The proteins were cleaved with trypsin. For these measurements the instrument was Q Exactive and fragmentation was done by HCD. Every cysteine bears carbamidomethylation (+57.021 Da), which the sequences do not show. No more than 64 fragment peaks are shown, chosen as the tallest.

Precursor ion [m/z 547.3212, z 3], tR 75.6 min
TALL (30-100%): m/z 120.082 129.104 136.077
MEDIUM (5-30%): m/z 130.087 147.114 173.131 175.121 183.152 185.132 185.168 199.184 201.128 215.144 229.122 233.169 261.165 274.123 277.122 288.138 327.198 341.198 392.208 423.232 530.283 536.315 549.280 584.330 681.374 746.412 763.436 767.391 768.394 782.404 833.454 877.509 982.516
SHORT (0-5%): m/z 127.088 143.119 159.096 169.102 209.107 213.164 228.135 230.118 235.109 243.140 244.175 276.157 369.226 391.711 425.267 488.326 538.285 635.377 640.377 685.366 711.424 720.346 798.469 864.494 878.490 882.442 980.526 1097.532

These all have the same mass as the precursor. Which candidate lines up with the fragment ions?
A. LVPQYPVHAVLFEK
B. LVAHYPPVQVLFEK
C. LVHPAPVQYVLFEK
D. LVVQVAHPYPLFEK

B: LVAHYPPVQVLFEK. Totals of matched b and y ions: 6 for A, 10 for B, 6 for C and 5 for D.

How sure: 99%
Fragment matches: immonium F = 120.082, y1-H2O = 129.104, y1-NH3 = 130.087, immonium Y = 136.077, y1 = 147.114, a2 = 185.168, int. AH = 209.107, b2 = 213.164, int. VQ = 228.135, int. LF-CO = 233.169, int. LF = 261.165, y2 = 276.157, int. FE = 277.122, b6²⁺ = 341.198, y3 = 423.232, y4 = 536.315, b5 = 584.330, y5 = 635.377, b6 = 681.374, y6-NH3 = 746.412, y6 = 763.436, b8 = 877.509